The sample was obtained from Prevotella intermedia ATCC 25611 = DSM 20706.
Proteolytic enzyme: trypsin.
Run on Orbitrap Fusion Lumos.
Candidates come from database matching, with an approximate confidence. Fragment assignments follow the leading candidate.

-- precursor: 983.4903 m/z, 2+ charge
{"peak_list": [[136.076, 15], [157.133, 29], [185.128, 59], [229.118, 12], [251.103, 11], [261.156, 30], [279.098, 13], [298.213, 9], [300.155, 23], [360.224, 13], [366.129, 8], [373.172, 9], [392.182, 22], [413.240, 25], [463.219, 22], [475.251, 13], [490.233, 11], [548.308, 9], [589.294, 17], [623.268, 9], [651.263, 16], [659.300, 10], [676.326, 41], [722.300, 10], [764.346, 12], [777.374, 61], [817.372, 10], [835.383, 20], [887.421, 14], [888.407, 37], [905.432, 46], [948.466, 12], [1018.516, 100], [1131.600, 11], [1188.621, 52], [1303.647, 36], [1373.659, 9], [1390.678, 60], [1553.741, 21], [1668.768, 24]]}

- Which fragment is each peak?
  136.076	imm(Y)
157.133	a2
185.128	b2
229.118	internal ID
251.103	internal YS
261.156	y2
279.098	internal DY
298.213	b3
300.155	internal AID
360.224	y3
366.129	internal DYS
373.172	internal SDGI
392.182	internal IDY
413.240	b4
463.219	internal AIDY
475.251	y4
589.294	y5
659.300	y6-NH3
676.326	y6
777.374	y7
817.372	b8-H2O
835.383	b8
887.421	y8-H2O
888.407	y8-NH3
905.432	y8
948.466	b9
1018.516	y9
1131.600	y10
1188.621	y11
1303.647	y12
1373.659	y13-NH3
1390.678	y13
1553.741	y14
1668.768	y15

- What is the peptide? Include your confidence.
  LAIDYSDGIIQTSNDVNK (confidence 0.99)